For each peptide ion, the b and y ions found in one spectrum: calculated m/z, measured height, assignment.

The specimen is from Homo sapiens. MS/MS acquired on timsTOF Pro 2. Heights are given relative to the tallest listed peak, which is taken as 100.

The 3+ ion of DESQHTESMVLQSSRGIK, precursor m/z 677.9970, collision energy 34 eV
388.225 / 100.0 y7++
444.767 / 74.2 y8++
560.352 / 21.1 y5
597.226 / 29.7 b5
647.383 / 57.8 y6
693.304 / 78.9 b12++
718.382 / 78.9 y13++
775.442 / 70.3 y7
786.912 / 50.8 y14++
888.526 / 51.6 y8
894.457 / 75.8 y16++
914.349 / 85.9 b8
987.595 / 42.2 y9
1045.389 / 7.8 b9
1144.458 / 45.3 b10

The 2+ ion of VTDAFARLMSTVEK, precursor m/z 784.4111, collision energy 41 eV
276.155 / 48.9 y2
375.224 / 63.8 y3
387.187 / 26.2 b4
563.304 / 100.0 y5
694.344 / 86.5 y6
1193.598 / 22.0 b11
1292.667 / 24.8 b12
1421.709 / 30.5 b13

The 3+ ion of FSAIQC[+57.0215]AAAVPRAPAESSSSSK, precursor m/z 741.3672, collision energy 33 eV
306.145 / 33.3 b3
321.177 / 36.8 y3
419.229 / 48.8 b4
547.287 / 35.7 b5
582.273 / 42.2 y6
602.302 / 100.0 y12++
636.830 / 28.3 b12++
651.836 / 43.4 y13++
672.348 / 31.4 b13++
687.355 / 32.9 y14++
707.318 / 30.2 b6
711.316 / 15.9 y7
722.873 / 46.9 y15++
758.392 / 32.9 y16++
838.407 / 69.8 y17++
849.392 / 4.3 b8
864.430 / 39.9 b17++
879.405 / 21.7 y9
902.436 / 78.3 y18++
920.429 / 26.7 b9
950.443 / 34.9 y10
958.978 / 37.2 y19++
994.497 / 63.2 y20++
1019.498 / 45.7 b10
1038.013 / 45.0 y21++
1203.596 / 34.1 y12

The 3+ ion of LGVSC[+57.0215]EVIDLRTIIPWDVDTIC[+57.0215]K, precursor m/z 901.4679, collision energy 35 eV
307.143 / 26.1 y2
357.213 / 25.0 b4
517.244 / 8.7 b5
521.275 / 11.7 y4
567.268 / 100.0 y9++
621.829 / 20.2 b11++
623.810 / 46.7 y10++
636.302 / 14.6 y5
646.286 / 16.3 b6
672.353 / 21.3 b12++
728.895 / 90.7 b13++
730.876 / 22.8 y12++
735.371 / 21.5 y6
745.355 / 16.3 b7
785.437 / 84.8 b14++
833.963 / 17.8 b15++
850.398 / 21.1 y7
858.439 / 23.5 b8
865.469 / 15.4 y14++
922.982 / 18.3 y15++
973.466 / 11.1 b9
979.524 / 17.8 y16++
984.517 / 18.3 b17++
1029.059 / 26.1 y17++
1036.477 / 12.6 y8
1086.550 / 13.3 b10
1091.564 / 17.2 b19++
1093.580 / 10.9 y18++
1133.530 / 17.6 y9
1142.088 / 13.9 b20++
1173.595 / 23.9 y19++
1217.111 / 30.2 y20++
1242.651 / 16.5 b11
1246.614 / 20.9 y10
1266.646 / 10.9 y21++
1295.156 / 23.0 y22++
1456.783 / 15.6 b13
1569.867 / 7.8 b14

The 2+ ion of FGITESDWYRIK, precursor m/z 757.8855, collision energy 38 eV
260.197 / 34.5 y2
318.181 / 43.9 b3
416.298 / 63.3 y3
419.229 / 48.2 b4
579.361 / 100.0 y4
635.304 / 88.5 b6
750.330 / 43.9 b7
765.441 / 97.1 y5
880.468 / 62.6 y6
967.500 / 50.3 y7
1096.542 / 62.6 y8
1197.590 / 64.7 y9
1310.674 / 23.0 y10
1367.695 / 20.9 y11

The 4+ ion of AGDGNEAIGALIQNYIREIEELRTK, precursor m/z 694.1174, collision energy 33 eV
323.698 / 100.0 y5++
587.333 / 47.9 y9++
615.237 / 48.3 b7
646.388 / 31.8 y5
725.407 / 97.6 y11++
728.321 / 40.3 b8
775.431 / 73.0 y6
782.428 / 55.9 y12++
785.342 / 26.5 b9
846.457 / 22.8 y13++
856.380 / 60.6 b10
902.999 / 28.9 y14++
959.541 / 44.6 y15++
969.464 / 14.7 b11
995.060 / 40.7 y16++
1023.571 / 59.7 y17++
1080.113 / 35.1 y18++
1082.548 / 42.2 b12
1115.631 / 19.0 y19++

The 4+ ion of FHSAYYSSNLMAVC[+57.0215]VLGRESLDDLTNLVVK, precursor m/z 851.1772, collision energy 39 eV
345.250 / 70.4 y3
372.167 / 40.7 b3
443.204 / 33.3 b4
472.201 / 47.6 b8++
572.377 / 31.2 y5
585.764 / 60.8 b10++
606.267 / 28.6 b5
651.285 / 41.8 b11++
673.364 / 43.9 y12++
673.424 / 55.6 y6
736.337 / 65.6 b13++
751.415 / 49.2 y13++
769.330 / 55.6 b6
779.925 / 44.4 y14++
786.508 / 32.3 y7
836.467 / 42.8 y15++
856.362 / 44.4 b7
886.002 / 42.8 y16++
901.535 / 47.6 y8
950.940 / 84.1 b17++
966.017 / 100.0 y17++
1015.551 / 47.6 y18++
1016.562 / 59.8 y9
1028.990 / 26.5 b18++
1051.070 / 77.8 y19++
1057.437 / 31.7 b9
1116.590 / 41.8 y20++
1129.646 / 14.3 y10
1137.028 / 60.3 b20++
1170.521 / 32.3 b10
1173.132 / 37.0 y21++
1216.678 / 23.8 y11
1273.669 / 38.6 y23++
1301.562 / 16.4 b11
1345.721 / 4.8 y12
1372.599 / 24.3 b12
1471.667 / 20.1 b13

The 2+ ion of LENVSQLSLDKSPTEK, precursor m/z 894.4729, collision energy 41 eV
276.155 / 60.4 y2
357.177 / 100.0 b3
456.245 / 90.1 b4
474.256 / 37.8 y4
561.288 / 50.4 y5
671.336 / 8.1 b6
689.383 / 41.4 y6
804.410 / 63.1 y7
917.494 / 56.7 y8
1004.526 / 47.8 y9
1245.668 / 45.9 y11

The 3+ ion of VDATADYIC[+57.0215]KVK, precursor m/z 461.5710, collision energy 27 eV
463.244 / 100.0 y7++
498.763 / 90.7 y8++
534.307 / 97.1 y4
549.287 / 93.6 y9++
584.805 / 68.6 y10++
642.319 / 85.7 y11++
647.391 / 41.4 y5
810.454 / 47.1 y6
925.481 / 22.9 y7
996.518 / 76.4 y8
1097.566 / 86.4 y9

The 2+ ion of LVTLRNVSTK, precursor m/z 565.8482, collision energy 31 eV
314.207 / 82.1 b3
335.193 / 62.3 y3
548.304 / 56.6 y5
583.393 / 46.2 b5
697.436 / 59.4 b6
704.405 / 60.4 y6
796.504 / 71.7 b7
817.489 / 66.0 y7
883.536 / 100.0 b8
918.537 / 80.2 y8
984.584 / 24.5 b9
1017.605 / 67.9 y9

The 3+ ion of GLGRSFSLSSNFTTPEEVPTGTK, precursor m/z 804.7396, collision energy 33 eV
479.248 / 83.2 y9++
503.282 / 33.2 y5
529.772 / 66.3 y10++
553.783 / 58.4 b11++
580.296 / 79.0 y11++
602.351 / 33.7 y6
618.336 / 43.2 b6
627.317 / 85.3 b12++
677.841 / 46.3 b13++
705.368 / 55.3 b7
710.851 / 47.4 y13++
728.365 / 100.0 b14++
731.393 / 26.3 y7
818.452 / 30.5 b8
841.413 / 52.1 b16++
860.436 / 43.2 y8
955.468 / 50.0 b18++
957.489 / 74.8 y9
992.516 / 38.9 b10
1058.536 / 33.7 y10
1106.559 / 57.4 b11
1159.584 / 40.0 y11
1253.627 / 16.8 b12
1306.652 / 57.9 y12
1354.675 / 17.9 b13
1455.723 / 12.6 b14

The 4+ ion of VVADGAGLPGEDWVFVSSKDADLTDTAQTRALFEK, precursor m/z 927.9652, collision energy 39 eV
385.208 / 34.0 b4
442.230 / 100.0 b5
513.267 / 75.5 b6
570.288 / 57.8 b7
683.372 / 95.2 b8
780.425 / 51.0 b9
897.947 / 99.3 y16++
961.995 / 50.3 y17++
1172.095 / 22.4 y21++

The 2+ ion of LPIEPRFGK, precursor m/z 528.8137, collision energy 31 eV
211.144 / 65.1 b2
324.228 / 39.4 b3
351.203 / 40.9 y3
453.271 / 41.9 b4
507.304 / 55.0 y4
604.357 / 89.9 y5
733.399 / 100.0 y6
846.483 / 47.0 y7
910.515 / 19.7 b8
943.536 / 37.9 y8